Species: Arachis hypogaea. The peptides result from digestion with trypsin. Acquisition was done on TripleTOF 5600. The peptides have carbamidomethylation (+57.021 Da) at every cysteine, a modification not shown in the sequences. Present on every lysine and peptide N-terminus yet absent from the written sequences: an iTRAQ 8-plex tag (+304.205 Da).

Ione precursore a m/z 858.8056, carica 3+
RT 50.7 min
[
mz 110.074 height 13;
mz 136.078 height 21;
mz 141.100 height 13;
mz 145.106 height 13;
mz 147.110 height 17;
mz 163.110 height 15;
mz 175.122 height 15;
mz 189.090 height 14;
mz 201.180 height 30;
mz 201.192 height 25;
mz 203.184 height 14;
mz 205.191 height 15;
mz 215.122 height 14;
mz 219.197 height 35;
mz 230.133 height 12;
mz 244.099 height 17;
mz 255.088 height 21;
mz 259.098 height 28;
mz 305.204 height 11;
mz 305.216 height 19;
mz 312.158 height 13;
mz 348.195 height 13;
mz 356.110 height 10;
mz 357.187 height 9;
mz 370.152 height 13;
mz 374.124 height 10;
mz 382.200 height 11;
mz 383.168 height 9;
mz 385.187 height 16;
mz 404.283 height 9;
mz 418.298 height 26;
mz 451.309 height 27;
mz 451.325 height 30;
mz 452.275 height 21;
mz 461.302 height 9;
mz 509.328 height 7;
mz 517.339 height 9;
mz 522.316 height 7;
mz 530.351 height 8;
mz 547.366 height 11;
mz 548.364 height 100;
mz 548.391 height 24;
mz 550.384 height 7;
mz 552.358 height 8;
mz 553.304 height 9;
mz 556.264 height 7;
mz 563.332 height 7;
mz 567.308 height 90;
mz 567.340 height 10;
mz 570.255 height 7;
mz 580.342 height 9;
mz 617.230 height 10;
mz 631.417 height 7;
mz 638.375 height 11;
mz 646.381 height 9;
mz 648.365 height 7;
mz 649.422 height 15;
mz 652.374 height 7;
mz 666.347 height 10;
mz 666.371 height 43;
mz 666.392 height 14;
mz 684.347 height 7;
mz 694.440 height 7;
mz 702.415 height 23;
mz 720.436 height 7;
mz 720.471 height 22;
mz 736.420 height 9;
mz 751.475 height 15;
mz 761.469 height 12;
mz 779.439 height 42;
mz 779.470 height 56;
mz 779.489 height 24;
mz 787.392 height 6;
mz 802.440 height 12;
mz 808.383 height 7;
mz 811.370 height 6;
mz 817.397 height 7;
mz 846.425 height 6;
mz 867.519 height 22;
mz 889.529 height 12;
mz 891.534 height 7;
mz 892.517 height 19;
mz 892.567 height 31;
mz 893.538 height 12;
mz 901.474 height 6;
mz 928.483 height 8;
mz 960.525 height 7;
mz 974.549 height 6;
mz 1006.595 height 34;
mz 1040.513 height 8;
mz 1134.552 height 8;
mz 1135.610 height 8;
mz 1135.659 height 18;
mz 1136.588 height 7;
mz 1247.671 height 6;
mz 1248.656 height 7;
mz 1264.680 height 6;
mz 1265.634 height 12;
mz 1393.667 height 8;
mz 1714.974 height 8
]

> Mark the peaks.
- y(2), 548.364
- b(2), 567.308
- b(4), 779.470
- b(3), 666.371
- b(6), 1006.595
- y(1), 451.325
- y(5), 867.519
- b(1), 452.275
- y(3), 649.422
- a(3), 638.375
- b(7), 1135.610
- b(3)-H2O, 648.365
- y(3)-H2O, 631.417
- b(8), 1264.680

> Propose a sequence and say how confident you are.
FDVLLNEEEDAQFATPK (prob. 99%)

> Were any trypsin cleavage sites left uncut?
Zero missed sites.

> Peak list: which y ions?
y1, y2, y3 and y5.